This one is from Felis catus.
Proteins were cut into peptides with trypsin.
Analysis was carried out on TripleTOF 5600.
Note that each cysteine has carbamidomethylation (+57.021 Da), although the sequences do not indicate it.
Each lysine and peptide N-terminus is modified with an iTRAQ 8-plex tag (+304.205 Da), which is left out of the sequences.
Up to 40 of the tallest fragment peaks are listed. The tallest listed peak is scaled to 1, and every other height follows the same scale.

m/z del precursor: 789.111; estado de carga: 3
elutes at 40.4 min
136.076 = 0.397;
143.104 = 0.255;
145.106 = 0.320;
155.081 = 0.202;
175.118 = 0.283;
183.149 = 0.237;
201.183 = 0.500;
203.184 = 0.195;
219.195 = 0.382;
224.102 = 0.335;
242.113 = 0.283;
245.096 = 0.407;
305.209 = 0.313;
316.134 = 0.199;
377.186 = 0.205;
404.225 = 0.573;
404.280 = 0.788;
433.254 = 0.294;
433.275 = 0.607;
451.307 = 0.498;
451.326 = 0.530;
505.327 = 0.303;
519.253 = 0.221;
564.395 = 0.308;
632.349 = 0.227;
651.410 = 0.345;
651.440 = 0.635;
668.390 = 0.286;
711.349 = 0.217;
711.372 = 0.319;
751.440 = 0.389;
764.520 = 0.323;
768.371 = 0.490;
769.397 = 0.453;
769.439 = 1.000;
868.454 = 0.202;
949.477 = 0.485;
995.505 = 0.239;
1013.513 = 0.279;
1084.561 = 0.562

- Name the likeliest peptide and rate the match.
  VTYTPM[+15.9949]APGSYLISIK
Estimated probability: 99%
Could also be: n/a

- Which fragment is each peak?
  136.076 = imm. Y, 155.081 = internal PG, 224.102 = internal PGS-18, 242.113 = internal PGS, 245.096 = internal PM[+15.9949], 305.209 = intact tag, 316.134 = internal PM[+15.9949]A, 404.280 = b1, 451.326 = y1, 505.327 = b2, 564.395 = y2, 651.440 = y3, 668.390 = b3, 751.440 = b4-18, 764.520 = y4, 769.439 = b4, 995.505 = b6-18, 1013.513 = b6, 1084.561 = b7

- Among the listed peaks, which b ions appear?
  b1, b2, b3, b4, b6 and b7.

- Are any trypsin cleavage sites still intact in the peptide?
  No, none.